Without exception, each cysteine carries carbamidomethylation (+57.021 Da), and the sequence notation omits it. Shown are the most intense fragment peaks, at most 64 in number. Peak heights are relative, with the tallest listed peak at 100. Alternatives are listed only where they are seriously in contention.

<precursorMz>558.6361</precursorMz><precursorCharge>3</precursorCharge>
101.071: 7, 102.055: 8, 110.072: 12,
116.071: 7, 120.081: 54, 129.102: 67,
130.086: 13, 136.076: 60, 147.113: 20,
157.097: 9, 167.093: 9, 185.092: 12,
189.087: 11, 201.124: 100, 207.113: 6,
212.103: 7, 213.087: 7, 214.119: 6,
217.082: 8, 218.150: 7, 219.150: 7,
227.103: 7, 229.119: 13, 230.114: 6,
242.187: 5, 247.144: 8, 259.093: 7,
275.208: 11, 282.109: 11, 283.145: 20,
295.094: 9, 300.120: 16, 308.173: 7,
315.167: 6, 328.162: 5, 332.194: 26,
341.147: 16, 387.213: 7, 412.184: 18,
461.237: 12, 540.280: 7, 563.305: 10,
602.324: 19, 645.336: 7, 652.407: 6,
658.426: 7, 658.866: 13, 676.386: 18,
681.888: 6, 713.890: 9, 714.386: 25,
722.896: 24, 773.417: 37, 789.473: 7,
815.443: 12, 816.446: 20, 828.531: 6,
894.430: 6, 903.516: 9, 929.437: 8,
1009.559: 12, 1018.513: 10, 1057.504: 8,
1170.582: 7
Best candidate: no confident match

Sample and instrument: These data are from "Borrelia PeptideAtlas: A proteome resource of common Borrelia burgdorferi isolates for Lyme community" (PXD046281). Sampled organism(s): Borreliella burgdorferi. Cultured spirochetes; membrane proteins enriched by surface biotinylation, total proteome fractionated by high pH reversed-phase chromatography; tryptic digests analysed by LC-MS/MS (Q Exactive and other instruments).